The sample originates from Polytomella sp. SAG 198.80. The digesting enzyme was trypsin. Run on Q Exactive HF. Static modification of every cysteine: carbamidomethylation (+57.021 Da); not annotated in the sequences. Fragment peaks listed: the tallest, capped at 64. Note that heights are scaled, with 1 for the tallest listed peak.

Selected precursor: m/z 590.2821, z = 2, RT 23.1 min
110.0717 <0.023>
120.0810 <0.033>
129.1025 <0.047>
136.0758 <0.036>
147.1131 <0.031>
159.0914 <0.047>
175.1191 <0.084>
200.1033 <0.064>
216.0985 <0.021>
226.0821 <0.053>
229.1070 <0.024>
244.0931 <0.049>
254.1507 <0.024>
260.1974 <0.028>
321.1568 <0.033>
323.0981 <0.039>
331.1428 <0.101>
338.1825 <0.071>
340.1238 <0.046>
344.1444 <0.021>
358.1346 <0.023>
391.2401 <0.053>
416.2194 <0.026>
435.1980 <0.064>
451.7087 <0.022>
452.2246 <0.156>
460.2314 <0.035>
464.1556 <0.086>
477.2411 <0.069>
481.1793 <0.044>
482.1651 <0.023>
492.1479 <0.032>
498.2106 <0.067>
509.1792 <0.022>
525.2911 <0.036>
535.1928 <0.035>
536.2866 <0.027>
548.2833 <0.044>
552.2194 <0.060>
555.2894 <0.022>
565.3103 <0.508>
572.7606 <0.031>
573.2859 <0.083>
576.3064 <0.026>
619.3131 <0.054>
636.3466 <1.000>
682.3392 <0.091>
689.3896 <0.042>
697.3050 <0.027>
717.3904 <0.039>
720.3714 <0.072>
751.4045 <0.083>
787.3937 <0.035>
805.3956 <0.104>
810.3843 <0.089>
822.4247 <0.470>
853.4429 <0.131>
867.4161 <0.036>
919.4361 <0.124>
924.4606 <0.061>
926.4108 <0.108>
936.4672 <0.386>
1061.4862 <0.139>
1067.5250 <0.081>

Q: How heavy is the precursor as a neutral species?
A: The expression (m/z − 1.00728) × 2 evaluates to 1178.550 Da.

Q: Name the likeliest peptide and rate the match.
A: ENNWALNYR (0.99)

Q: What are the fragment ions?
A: 136.0758 (imm Y); 159.0914 (imm W); 175.1191 (y1); 216.0985 (a2); 226.0821 (b2-H2O); 244.0931 (b2); 321.1568 (y2-NH3); 338.1825 (y2); 340.1238 (b3-H2O); 358.1346 (b3); 435.1980 (y3-NH3); 452.2246 (y3); 548.2833 (y4-NH3); 565.3103 (y4); 636.3466 (y5); 805.3956 (y6-NH3); 822.4247 (y6); 919.4361 (y7-NH3); 936.4672 (y7)

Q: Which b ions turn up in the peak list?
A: b2 and b3.